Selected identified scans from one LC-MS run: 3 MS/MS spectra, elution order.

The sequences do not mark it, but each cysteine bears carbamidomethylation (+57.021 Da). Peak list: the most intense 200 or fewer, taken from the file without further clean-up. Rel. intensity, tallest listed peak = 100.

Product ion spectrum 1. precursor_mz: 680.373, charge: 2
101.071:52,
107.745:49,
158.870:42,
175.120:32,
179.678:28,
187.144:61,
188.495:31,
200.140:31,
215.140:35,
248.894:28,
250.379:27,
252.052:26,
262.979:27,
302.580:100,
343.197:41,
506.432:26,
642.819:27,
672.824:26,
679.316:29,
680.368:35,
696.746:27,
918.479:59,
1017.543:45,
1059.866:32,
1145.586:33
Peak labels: {"175.120": "y1", "918.479": "y8", "1017.543": "y9", "1145.586": "y10", "215.140": "b2", "343.197": "b3", "187.144": "a2", "680.368": "p++", "101.071": "Q immonium"}
Proposed sequence: TLQVSSTGWKPR (strong, 90%)
Elemental formula: C60H98N18O18
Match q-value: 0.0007
Source protein: MIF4G domain-containing protein (ASPBRDRAFT_195873, A0A1L9UJ41)
Measured neutral mass: 1358.731 Da

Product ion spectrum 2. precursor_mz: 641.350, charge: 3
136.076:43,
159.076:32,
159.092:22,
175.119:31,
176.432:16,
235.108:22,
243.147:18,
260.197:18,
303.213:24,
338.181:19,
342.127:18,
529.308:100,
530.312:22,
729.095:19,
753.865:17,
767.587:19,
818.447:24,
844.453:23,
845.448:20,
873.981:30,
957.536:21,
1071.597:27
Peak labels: {"175.119": "y1", "303.213": "y2", "529.308": "y4", "844.453": "y7", "957.536": "y8", "818.447": "y14++", "159.076": "b2", "873.981": "y15-NH3++", "338.181": "internal ISH", "342.127": "internal DPE", "530.312": "y4 iso1"}
Proposed sequence: SAQDLISHLLTVDPEKR (strong, 90%)
Elemental formula: C83H140N24O28
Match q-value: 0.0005
Source protein: Protein kinase domain-containing protein (ASPBRDRAFT_124368, A0A1L9UMA7)
Measured neutral mass: 1921.028 Da

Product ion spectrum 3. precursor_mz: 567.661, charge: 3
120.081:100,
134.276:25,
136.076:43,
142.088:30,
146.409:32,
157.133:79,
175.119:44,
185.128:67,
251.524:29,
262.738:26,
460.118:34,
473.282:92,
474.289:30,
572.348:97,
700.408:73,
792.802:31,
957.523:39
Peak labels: {"175.119": "y1", "473.282": "y4", "572.348": "y5", "700.408": "y6", "185.128": "b2", "157.133": "a2", "120.081": "F immonium", "474.289": "y4 iso1"}
Proposed sequence: ALAIDFLGSIQVAQVR (strong, 90%)
Elemental formula: C77H129N21O22
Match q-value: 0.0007
Source protein: protein disulfide-isomerase (ASPBRDRAFT_205051, A0A1L9UTU0)
Measured neutral mass: 1699.961 Da

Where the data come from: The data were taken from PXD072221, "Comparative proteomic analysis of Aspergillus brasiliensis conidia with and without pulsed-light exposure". Organism of origin: Aspergillus brasiliensis CBS 101740. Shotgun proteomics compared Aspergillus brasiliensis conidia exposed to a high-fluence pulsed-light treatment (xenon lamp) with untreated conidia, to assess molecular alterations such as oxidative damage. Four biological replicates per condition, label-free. Sample details: strain: CBS 101740; material: conidia; treatment: untreated control; dose: 0 J/cm2. The proteins had been digested by trypsin. Instrument = Q Exactive HF.